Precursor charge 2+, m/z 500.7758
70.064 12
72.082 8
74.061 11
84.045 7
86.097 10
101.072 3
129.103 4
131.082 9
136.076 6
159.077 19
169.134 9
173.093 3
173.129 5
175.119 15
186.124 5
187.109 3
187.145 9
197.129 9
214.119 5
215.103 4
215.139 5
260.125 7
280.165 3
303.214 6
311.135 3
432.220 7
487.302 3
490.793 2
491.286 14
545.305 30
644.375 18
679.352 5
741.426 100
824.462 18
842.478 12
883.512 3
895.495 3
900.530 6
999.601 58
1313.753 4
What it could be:
1) SATPVLQER (confidence 0.99)
Formula: C42H73N13O15 | Bond coverage: 6 of 8 | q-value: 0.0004 | Protein: Probable RNA-binding protein 19 (RBM19, Q9Y4C8) | Residues: 248-256 | Protein's organism: Homo sapiens | Stretches of unproven order: S1-A2, Q7-E8
Annotated peaks: 70.064: immonium P; 72.082: immonium V; 74.061: immonium T; 84.045: immonium E-H2O; 86.097: immonium L/I; 101.072: immonium Q; 131.082: a2; 159.077: b2; 169.134: internal-PV-CO; 173.093: internal-AT; 175.119: y1; 197.129: internal-PV; 260.125: b3; 432.220: y3; 545.305: y4; 644.375: y5; 741.426: y6; 824.462: y7-H2O; 842.478: y7; 895.495: y8-H2O

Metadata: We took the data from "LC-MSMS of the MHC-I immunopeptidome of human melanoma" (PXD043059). Derived from Homo sapiens. Conditions of this sample: extract: MHC class I immunoprecipitated peptides. Keep in mind that nobody digested this sample with a protease before measuring it. Mass spectrometer used: orbitrap.